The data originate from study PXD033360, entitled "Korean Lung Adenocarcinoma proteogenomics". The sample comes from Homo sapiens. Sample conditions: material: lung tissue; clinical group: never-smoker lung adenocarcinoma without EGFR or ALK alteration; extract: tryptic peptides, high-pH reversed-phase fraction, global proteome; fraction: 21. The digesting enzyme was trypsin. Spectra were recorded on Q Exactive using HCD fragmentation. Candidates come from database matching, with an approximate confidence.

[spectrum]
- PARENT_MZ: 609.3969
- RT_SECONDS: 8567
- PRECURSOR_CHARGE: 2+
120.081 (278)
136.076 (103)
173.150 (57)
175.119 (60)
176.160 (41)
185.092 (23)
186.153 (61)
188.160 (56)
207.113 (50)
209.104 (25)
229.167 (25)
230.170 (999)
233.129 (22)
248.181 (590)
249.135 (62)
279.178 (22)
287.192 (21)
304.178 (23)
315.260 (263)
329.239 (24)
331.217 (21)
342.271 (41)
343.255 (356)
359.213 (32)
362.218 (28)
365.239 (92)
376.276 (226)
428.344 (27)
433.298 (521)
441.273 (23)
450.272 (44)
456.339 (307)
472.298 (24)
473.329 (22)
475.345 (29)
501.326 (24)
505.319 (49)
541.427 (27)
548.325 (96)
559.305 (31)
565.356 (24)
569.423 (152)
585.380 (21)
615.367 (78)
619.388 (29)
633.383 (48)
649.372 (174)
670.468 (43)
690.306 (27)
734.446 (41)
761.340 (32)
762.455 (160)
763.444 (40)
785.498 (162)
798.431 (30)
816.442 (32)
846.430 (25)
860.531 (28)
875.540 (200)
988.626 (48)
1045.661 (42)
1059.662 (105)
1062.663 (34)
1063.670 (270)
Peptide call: (tmt)-LLLTDGK(tmt)
Assignment confidence: likely, 70%
Other possibilities: (tmt)-LLLDTGK(tmt) (unlikely, 5%); other (unlikely, 25%)
The order of two neighbouring residues is in doubt.
Matched peaks (best match):
376.276: y1
433.298: y2
548.325: y3
649.372: y4
762.455: y5
875.540: y6
343.255: b1
456.339: b2
569.423: b3
670.468: b4
785.498: b5
315.260: a1
428.344: a2
541.427: a3
230.170: cleaved tag